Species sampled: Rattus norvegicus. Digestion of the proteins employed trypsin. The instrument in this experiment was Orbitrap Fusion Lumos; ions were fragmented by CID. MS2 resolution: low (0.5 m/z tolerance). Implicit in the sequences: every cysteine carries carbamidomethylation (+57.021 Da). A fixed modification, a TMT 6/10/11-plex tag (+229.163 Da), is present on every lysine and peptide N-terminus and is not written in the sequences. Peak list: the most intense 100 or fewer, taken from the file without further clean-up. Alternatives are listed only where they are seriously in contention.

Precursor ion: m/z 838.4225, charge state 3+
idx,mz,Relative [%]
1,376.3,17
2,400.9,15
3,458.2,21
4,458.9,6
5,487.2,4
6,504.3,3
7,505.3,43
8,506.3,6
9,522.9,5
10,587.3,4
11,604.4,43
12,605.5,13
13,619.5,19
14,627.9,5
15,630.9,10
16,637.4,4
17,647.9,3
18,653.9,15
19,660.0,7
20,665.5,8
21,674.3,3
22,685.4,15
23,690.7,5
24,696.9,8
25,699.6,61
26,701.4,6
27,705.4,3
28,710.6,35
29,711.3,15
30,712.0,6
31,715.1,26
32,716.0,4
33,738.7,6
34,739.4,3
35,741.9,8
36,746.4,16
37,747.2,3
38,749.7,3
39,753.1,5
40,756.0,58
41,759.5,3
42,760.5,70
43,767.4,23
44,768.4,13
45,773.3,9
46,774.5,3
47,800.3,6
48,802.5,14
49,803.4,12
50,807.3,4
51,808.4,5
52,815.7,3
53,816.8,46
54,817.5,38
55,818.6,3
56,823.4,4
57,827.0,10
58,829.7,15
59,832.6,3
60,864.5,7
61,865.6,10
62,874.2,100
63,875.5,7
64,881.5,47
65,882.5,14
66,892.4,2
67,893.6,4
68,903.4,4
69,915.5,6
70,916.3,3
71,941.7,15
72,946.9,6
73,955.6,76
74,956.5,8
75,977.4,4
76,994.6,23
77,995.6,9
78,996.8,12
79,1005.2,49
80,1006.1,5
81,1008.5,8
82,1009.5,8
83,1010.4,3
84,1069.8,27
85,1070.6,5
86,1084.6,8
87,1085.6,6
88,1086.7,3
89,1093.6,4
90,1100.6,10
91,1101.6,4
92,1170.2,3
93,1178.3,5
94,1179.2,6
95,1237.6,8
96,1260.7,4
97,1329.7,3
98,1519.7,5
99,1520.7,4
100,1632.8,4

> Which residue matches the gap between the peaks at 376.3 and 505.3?
The gap is 129.0, which matches glutamate (E), residue mass 129.0.

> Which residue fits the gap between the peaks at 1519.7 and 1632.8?
It works out to 113.1, which fits leucine or isoleucine (L/I) (residue mass 113.1).

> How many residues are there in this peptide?
Number of residues: 17.

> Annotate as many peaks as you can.
y1 at 376.3; y2 at 505.3; y3 at 604.4; y4 at 767.4; y5 at 881.5; y6 at 994.6; y7 at 1093.6; b4 at 685.4; b5 at 800.3; b5++ at 400.9; b6 at 915.5; b6++ at 458.2; b7++ at 522.9; b9 at 1260.7; b9++ at 630.9; b10++ at 710.6; b11 at 1519.7; b11++ at 760.5; b12 at 1632.8; b12++ at 816.8; b13++ at 874.2; b14++ at 955.6; b15++ at 1005.2; b16++ at 1069.8; y5-NH3 at 864.5; y2 isotope at 506.3; y3 isotope at 605.5; y4 isotope at 768.4; y5 isotope at 882.5; b6 isotope at 916.3; y6 isotope at 995.6; b11 isotope at 1520.7

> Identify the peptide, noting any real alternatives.
#1 LRGEDDESECVINYVEK (0.99)